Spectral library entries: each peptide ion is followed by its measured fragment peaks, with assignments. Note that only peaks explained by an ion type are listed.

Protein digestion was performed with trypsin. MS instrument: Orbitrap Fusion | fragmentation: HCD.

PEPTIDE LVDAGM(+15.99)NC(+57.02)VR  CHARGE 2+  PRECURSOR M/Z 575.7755
175.118;253 = y1
185.163;999 = a2
213.158;297 = b2
328.184;237 = b3
548.257;86 = y4
688.314;110 = y6-CH4SO
752.311;204 = y6
823.349;165 = y7
874.375;325 = y8-CH4SO
938.373;528 = y8
How sure: 0.90

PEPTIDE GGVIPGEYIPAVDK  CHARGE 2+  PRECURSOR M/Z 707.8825
129.103;134 = y1-H2O
136.076;412 = imm. Y
147.113;118 = y1
155.082;103 = internal-PG
169.097;137 = internal-PA
186.124;181 = a3
214.119;699 = b3
262.140;137 = y2
268.166;64 = internal-IPG
284.125;183 = internal-PGE
299.208;159 = a4
327.203;93 = b4
383.194;102 = internal-PAVD
447.189;248 = internal-PGEY
529.299;999 = y5
544.786;317 = y10++
560.273;208 = internal-PGEYI
642.383;87 = y6
805.446;105 = y7
934.488;63 = y8
991.510;182 = y9
1088.562;733 = y10
How sure: 0.99

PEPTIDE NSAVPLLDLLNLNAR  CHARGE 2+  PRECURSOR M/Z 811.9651
169.134;103 = internal-VP-CO
175.119;56 = y1
183.149;239 = internal-PL-CO
197.128;123 = internal-VP
199.181;65 = internal-LL-CO
202.082;522 = b2
211.144;149 = internal-PL
227.175;69 = internal-LL
245.127;91 = a3
255.109;104 = b3-H2O
273.120;585 = b3
372.188;93 = b4
587.325;69 = y5
700.410;54 = y6
928.520;116 = y8
1041.605;104 = y9
1251.740;999 = y11
How sure: 0.99